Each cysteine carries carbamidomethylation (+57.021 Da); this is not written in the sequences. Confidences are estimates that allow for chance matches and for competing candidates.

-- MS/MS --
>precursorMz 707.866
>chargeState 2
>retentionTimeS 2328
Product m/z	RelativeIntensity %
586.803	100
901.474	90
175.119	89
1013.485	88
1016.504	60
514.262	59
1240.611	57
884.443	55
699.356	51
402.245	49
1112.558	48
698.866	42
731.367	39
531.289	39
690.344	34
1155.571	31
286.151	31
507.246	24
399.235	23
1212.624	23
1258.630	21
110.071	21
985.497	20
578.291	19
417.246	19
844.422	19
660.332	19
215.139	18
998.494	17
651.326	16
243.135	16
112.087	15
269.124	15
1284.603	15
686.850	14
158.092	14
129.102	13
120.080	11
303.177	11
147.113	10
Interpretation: LERDGLAEEVQR
Confidence in the match: almost certain, 99%
Mods: none
Explained intensity: 87%
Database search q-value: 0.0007
Observed mass: 1413.717 Da
Cleavage: one end was not made by the enzyme
Residues the ladder does not order: G5-L6
Fragment ions: 175.119 (y1), 303.177 (y2), 402.245 (y3), 531.289 (y4), 660.332 (y5), 731.367 (y6), 901.474 (y8), 1016.504 (y9), 586.803 (y10(2+)), 651.326 (y11(2+)), 243.135 (b2), 399.235 (b3), 514.262 (b4), 884.443 (b8), 1013.485 (b9), 507.246 (b9(2+)), 1112.558 (b10), 1240.611 (b11), 158.092 (y1-NH3), 286.151 (y2-NH3), 998.494 (y9-H2O), 1155.571 (y10-NH3), 578.291 (y10-NH3(2+)), 1284.603 (y11-NH3), 215.139 (a2), 985.497 (a9), 1212.624 (a11), 698.866 (precursor-H2O(2+)), 699.356 (precursor-NH3(2+)), 112.087 (R-NH3 immonium)

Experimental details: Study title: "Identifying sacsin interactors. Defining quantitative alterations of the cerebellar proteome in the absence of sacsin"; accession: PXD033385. Species in the dataset: Homo sapiens and Mus musculus. The sample: strain: C57BL/6; material: cerebellum; genotype: Sacs knockout; extract: whole tissue lysate (8 M urea); method: Orbitrap Exploris 480. Protease used: trypsin. Precursors were fragmented using HCD.